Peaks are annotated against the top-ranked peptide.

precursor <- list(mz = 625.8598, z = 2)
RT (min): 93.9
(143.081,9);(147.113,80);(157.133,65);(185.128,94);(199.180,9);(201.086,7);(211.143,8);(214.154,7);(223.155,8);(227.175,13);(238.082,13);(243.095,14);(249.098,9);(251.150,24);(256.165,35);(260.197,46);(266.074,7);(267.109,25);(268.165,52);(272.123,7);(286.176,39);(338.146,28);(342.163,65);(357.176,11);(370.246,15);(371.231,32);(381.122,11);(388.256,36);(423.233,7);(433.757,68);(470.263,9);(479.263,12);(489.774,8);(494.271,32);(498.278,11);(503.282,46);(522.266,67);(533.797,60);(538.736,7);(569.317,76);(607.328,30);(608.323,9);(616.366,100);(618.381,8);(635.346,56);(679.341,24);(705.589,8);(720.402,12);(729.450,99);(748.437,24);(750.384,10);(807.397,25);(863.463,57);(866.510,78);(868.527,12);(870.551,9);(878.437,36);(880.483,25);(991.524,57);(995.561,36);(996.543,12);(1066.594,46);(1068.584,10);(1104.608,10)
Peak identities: [(147.113, "y1"), (260.197, "y2"), (388.256, "y3"), (503.282, "y4"), (616.366, "y5"), (729.450, "y6"), (866.510, "y7"), (433.757, "y7^2"), (995.561, "y8"), (498.278, "y8^2"), (1066.594, "y9"), (533.797, "y9^2"), (569.317, "y10^2"), (185.128, "b2"), (256.165, "b3"), (522.266, "b5"), (635.346, "b6"), (748.437, "b7"), (863.463, "b8"), (991.524, "b9"), (1104.608, "b10"), (370.246, "y3-18"), (371.231, "y3-17"), (423.233, "b8-18^2"), (157.133, "a2"), (494.271, "a5"), (143.081, "internal AA"), (199.180, "internal LL-28"), (201.086, "internal AE"), (223.155, "internal HL-28"), (227.175, "internal LL"), (249.098, "internal EH-18"), (251.150, "internal HL"), (267.109, "internal EH"), (272.123, "internal AAE"), (338.146, "internal AEH"), (357.176, "internal LDQ"), (470.263, "internal LLDQ"), (479.263, "internal HLLD")]
Suggested sequence: LAAEHLLDQLK
Assignment confidence: 0.99
Mods: none
Formula: C56H95N15O17
Theoretical neutral mass: 1249.7030 Da
Intensity explained: 76%
Bonds covered: 10 of 10
From protein: Proteasome assembly chaperone family protein (MMINT_05630, R9T5S9)
Location: 32-42
Observed mass: 1249.705 Da

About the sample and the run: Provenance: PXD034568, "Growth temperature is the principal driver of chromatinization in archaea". Sample details: organism: Methanomassiliicoccus luminyensis; strain: DSM 25720; material: cells; extract: whole cell extract; time: 10 days growth. The peptides come from proteins digested with trypsin. The mass spectrometer used was Q Exactive, with HCD as the fragmentation method.